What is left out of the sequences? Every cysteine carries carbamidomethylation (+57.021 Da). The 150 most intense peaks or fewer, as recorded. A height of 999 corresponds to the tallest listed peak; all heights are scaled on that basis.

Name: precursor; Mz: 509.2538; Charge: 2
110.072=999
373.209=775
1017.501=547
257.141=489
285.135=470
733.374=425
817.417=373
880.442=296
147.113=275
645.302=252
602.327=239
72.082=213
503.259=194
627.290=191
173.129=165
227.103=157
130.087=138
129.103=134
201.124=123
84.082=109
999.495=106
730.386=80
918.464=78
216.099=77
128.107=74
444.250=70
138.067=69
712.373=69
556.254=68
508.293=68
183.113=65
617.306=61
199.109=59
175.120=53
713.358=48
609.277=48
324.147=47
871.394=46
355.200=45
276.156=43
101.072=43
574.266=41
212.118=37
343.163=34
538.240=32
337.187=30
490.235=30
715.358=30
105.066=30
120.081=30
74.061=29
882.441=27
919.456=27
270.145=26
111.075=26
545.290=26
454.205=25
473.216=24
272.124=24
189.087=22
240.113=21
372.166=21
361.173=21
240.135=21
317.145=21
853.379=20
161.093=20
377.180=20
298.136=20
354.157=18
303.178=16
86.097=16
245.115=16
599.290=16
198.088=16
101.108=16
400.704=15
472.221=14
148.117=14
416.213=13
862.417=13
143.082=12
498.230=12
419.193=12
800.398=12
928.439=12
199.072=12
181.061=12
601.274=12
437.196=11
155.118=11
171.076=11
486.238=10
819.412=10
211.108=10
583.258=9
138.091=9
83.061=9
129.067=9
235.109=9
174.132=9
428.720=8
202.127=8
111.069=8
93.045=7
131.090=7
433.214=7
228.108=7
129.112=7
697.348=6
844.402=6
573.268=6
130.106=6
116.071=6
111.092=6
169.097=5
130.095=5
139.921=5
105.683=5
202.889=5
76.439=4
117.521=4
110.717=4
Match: HFSTTAPEK, 99%
PTMs: none
Elemental formula: C45H68N12O15
Theoretical neutral mass: 1016.4927 Da
Precursor mass error: +0.3 ppm
Intensity explained: 66%
Protein match: Glucose-6-phosphate isomerase (pgi, A0A0M9IGD9)
Protein positions: 303-311
Stretches of unproven order: none
Peak labels: imm. T (74.061), imm. K-17 (84.082), imm. K (101.108), imm. H (110.072), imm. H iso1 (111.075), imm. F (120.081), y1-18 (129.103), y1-17 (130.087), y1-17 iso1 (131.090), y1 (147.113), y1 iso1 (148.117), internal-ST-28 (161.093), internal-AP (169.097), internal-ST-18 (171.076), internal-ST (189.087), internal-PE-28 (199.109), internal-PE (227.103), internal-PE iso1 (228.108), internal-FS (235.109), a2 (257.141), internal-TAP (270.145), y2 (276.156), b2 (285.135), b3-18 (354.157), y3-18 (355.200), internal-STTA (361.173), b3 (372.166), y3 (373.209), y4 (444.250), b4 (473.216), y5 (545.290), b5-18 (556.254), b5 (574.266), a6 (617.306), b6-18 (627.290), b6 (645.302), y7-18 (715.358), y7 (733.374), b8-18 (853.379), b8 (871.394), y8 (880.442), precursor (1017.501)

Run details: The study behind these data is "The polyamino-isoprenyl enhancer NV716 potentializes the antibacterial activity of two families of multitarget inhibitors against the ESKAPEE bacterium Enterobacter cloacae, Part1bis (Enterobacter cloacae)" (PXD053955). Species of origin: Enterobacter cloacae. Experimental condition: strain: ATCC 23355; material: cell lysate; extract: streptavidin enrichment of click-labelled proteins. Proteolytic enzyme: trypsin. Which instrument? Q Exactive Plus. These are deconvoluted peaks, so an ion of higher charge, the precursor included, can appear at its 1+ m/z.